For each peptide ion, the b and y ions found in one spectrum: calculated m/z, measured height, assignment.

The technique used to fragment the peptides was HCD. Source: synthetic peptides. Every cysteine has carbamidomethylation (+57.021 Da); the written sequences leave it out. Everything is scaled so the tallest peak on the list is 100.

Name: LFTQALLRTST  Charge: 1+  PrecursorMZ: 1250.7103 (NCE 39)
mz 207.098 intens 4 [y2]
mz 261.160 intens 100 [b2]
mz 308.145 intens 2 [y3]
mz 362.207 intens 34 [b3]
mz 464.246 intens 13 [y4]
mz 490.266 intens 20 [b4]
mz 561.303 intens 87 [b5]
mz 577.330 intens 12 [y5]
mz 674.387 intens 24 [b6]
mz 690.414 intens 6 [y6]
mz 761.452 intens 7 [y7]
mz 787.471 intens 5 [b7]
mz 889.510 intens 7 [y8]
mz 943.572 intens 20 [b8]
mz 990.558 intens 3 [y9]
mz 1044.620 intens 5 [b9]
mz 1131.652 intens 10 [b10]

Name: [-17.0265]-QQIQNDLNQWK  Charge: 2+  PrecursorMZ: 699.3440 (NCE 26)
mz 147.113 intens 29 [y1]
mz 240.098 intens 46 [b2]
mz 333.192 intens 45 [y2]
mz 353.182 intens 48 [b3]
mz 461.251 intens 15 [y3]
mz 481.241 intens 14 [b4]
mz 523.257 intens 21 [y8 2+]
mz 575.294 intens 40 [y4]
mz 579.799 intens 22 [y9 2+]
mz 595.283 intens 10 [b5]
mz 688.378 intens 26 [y5]
mz 710.310 intens 20 [b6]
mz 803.405 intens 38 [y6]
mz 823.394 intens 4 [b7]
mz 917.448 intens 100 [y7]
mz 937.437 intens 2 [b8]
mz 1045.506 intens 43 [y8]
mz 1065.496 intens 12 [b9]
mz 1158.590 intens 5 [y9]
mz 1251.575 intens 8 [b10]

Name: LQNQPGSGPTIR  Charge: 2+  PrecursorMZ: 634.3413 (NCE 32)
mz 175.119 intens 4 [y1]
mz 242.150 intens 30 [b2]
mz 356.193 intens 9 [b3]
mz 392.719 intens 5 [y8 2+]
mz 484.251 intens 5 [b4]
mz 486.303 intens 4 [y4]
mz 543.325 intens 7 [y5]
mz 630.357 intens 3 [y6]
mz 687.378 intens 8 [y7]
mz 784.431 intens 100 [y8]
mz 912.490 intens 8 [y9]
mz 1026.533 intens 28 [y10]

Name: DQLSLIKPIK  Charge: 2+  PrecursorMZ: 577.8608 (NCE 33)
mz 147.113 intens 15 [y1]
mz 244.093 intens 100 [b2]
mz 260.197 intens 7 [y2]
mz 357.177 intens 16 [b3]
mz 357.250 intens 41 [y3]
mz 399.776 intens 4 [y7 2+]
mz 444.209 intens 5 [b4]
mz 456.318 intens 4 [y8 2+]
mz 485.345 intens 18 [y4]
mz 557.293 intens 4 [b5]
mz 598.429 intens 11 [y5]
mz 670.377 intens 3 [b6]
mz 711.513 intens 9 [y6]
mz 798.545 intens 32 [y7]
mz 911.629 intens 18 [y8]

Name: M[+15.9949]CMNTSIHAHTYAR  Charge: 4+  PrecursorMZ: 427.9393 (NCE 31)
mz 175.119 intens 14 [y1]
mz 246.156 intens 22 [y2]
mz 255.637 intens 11 [y4 2+]
mz 285.812 intens 8 [y7 3+]
mz 308.073 intens 18 [b2]
mz 323.507 intens 2 [y8 3+]
mz 324.167 intens 9 [y5 2+]
mz 359.685 intens 11 [y6 2+]
mz 409.219 intens 32 [y3]
mz 424.214 intens 5 [y11 3+]
mz 428.215 intens 100 [y7 2+]
mz 439.114 intens 15 [b3]
mz 484.757 intens 26 [y8 2+]
mz 510.267 intens 42 [y4]
mz 528.273 intens 35 [y9 2+]
mz 553.157 intens 11 [b4]
mz 578.797 intens 22 [y10 2+]
mz 635.818 intens 21 [y11 2+]
mz 647.326 intens 51 [y5]
mz 654.204 intens 2 [b5]
mz 701.338 intens 6 [y12 2+]
mz 718.363 intens 47 [y6]
mz 855.422 intens 9 [y7]

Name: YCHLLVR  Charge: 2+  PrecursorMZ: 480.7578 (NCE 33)
mz 175.119 intens 37 [y1]
mz 274.187 intens 11 [y2]
mz 319.211 intens 88 [y5 2+]
mz 324.101 intens 14 [b2]
mz 387.271 intens 32 [y3]
mz 399.226 intens 52 [y6 2+]
mz 461.160 intens 17 [b3]
mz 500.355 intens 62 [y4]
mz 574.244 intens 4 [b4]
mz 637.414 intens 100 [y5]
mz 687.328 intens 3 [b5]
mz 797.445 intens 20 [y6]

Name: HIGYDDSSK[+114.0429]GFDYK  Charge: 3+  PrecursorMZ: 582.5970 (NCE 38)
mz 147.113 intens 51 [y1]
mz 251.150 intens 68 [b2]
mz 308.172 intens 11 [b3]
mz 310.176 intens 100 [y2]
mz 425.203 intens 19 [y3]
mz 471.235 intens 19 [b4]
mz 572.271 intens 13 [y4]
mz 586.262 intens 29 [b5]
mz 629.293 intens 66 [y5]
mz 701.289 intens 35 [b6]
mz 788.321 intens 10 [b7]
mz 871.431 intens 11 [y6]
mz 875.353 intens 9 [b8]
mz 958.463 intens 8 [y7]

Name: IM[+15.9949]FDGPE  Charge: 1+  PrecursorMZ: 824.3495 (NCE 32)
mz 245.113 intens 60 [y2]
mz 261.127 intens 100 [b2]
mz 302.135 intens 54 [y3]
mz 408.195 intens 16 [b3]
mz 417.162 intens 12 [y4]
mz 523.222 intens 18 [b4]
mz 564.230 intens 24 [y5]
mz 580.244 intens 7 [b5]

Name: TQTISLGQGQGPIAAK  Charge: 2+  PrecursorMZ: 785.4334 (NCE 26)
mz 147.113 intens 8 [y1]
mz 218.150 intens 15 [y2]
mz 230.114 intens 46 [b2]
mz 289.187 intens 22 [y3]
mz 331.161 intens 34 [b3]
mz 444.245 intens 9 [b4]
mz 499.324 intens 6 [y5]
mz 531.277 intens 9 [b5]
mz 556.345 intens 23 [y6]
mz 563.814 intens 6 [y12 2+]
mz 620.356 intens 1 [y13 2+]
mz 644.361 intens 5 [b6]
mz 670.880 intens 7 [y14 2+]
mz 684.404 intens 6 [y7]
mz 701.383 intens 2 [b7]
mz 741.425 intens 34 [y8]
mz 829.441 intens 3 [b8]
mz 869.484 intens 15 [y9]
mz 886.463 intens 2 [b9]
mz 926.505 intens 100 [y10]
mz 1014.521 intens 4 [b10]
mz 1039.589 intens 30 [y11]
mz 1071.543 intens 2 [b11]
mz 1126.621 intens 90 [y12]
mz 1239.706 intens 21 [y13]
mz 1281.680 intens 2 [b13]
mz 1340.753 intens 24 [y14]
mz 1352.717 intens 3 [b14]

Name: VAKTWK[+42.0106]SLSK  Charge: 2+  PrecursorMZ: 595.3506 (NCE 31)
mz 147.113 intens 27 [y1]
mz 171.113 intens 21 [b2]
mz 234.145 intens 16 [y2]
mz 299.208 intens 45 [b3]
mz 400.255 intens 6 [b4]
mz 434.261 intens 21 [y4]
mz 510.298 intens 67 [y8 2+]
mz 545.816 intens 41 [y9 2+]
mz 586.335 intens 26 [b5]
mz 604.366 intens 18 [y5]
mz 790.446 intens 58 [y6]
mz 891.493 intens 100 [y7]
mz 1019.588 intens 28 [y8]
mz 1090.625 intens 6 [y9]

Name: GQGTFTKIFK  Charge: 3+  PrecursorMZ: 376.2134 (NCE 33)
mz 147.113 intens 77 [y1]
mz 186.087 intens 31 [b2]
mz 204.136 intens 2 [y3 2+]
mz 243.109 intens 2 [b3]
mz 268.184 intens 2 [y4 2+]
mz 294.181 intens 100 [y2]
mz 318.708 intens 14 [y5 2+]
mz 392.242 intens 34 [y6 2+]
mz 407.265 intens 60 [y3]
mz 442.766 intens 11 [y7 2+]
mz 471.276 intens 11 [y8 2+]
mz 535.360 intens 38 [y4]
mz 636.408 intens 76 [y5]
mz 783.476 intens 37 [y6]